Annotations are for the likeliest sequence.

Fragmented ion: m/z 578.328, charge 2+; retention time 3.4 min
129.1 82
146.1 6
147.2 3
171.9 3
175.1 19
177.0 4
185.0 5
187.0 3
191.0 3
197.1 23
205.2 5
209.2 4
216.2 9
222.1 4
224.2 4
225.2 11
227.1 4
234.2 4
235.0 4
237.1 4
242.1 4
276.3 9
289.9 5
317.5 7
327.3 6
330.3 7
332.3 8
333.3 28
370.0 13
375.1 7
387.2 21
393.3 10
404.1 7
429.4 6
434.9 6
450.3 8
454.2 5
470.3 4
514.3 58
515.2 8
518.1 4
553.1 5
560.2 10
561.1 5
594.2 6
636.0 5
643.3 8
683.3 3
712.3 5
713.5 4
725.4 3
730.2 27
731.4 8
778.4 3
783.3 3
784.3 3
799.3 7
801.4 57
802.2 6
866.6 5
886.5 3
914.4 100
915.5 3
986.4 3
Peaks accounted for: 175.1 y1, 387.2 y3, 515.2 y4, 643.3 y5, 730.2 y6, 801.4 y7, 914.4 y8, 514.3 y9++, 242.1 b2, 866.6 b8, 370.0 y3-NH3, 712.3 y6-H2O, 783.3 y7-H2O, 224.2 b2-H2O, 225.2 b2-NH3, 327.3 a3, 802.2 y7 isotope, 915.5 y8 isotope
Putative peptide: KILASQQPDR 0.99
PTMs: none | Explained intensity: 50% | Backbone bonds with an ion: 9 of 9 | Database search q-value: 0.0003 | Neutral mass: 1154.641 Da | Residues whose order the peaks leave open: none

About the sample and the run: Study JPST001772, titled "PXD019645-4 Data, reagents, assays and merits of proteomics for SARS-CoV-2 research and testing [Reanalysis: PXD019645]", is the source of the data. The sample was digested using trypsin. Source instrument: Orbitrap Fusion Lumos. Low-resolution MS/MS; allow 0.5 m/z on fragment masses.